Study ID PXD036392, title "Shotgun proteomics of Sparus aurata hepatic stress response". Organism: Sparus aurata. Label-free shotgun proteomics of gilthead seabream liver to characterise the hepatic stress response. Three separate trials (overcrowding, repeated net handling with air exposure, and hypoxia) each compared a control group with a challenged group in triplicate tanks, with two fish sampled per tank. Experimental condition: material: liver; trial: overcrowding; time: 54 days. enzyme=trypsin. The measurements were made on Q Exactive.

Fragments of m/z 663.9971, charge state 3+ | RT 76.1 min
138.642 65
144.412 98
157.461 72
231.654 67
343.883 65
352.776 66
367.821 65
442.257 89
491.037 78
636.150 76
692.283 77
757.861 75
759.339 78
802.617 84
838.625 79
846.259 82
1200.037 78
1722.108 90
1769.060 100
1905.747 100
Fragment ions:
* 442.257 = y7^2
Suggested sequence: LLVC(cam)C(cam)GC(cam)MLFFLTVTR
Assignment confidence: 60%
Other candidates: another sequence or form 40%
Measured neutral mass: 1988.969 Da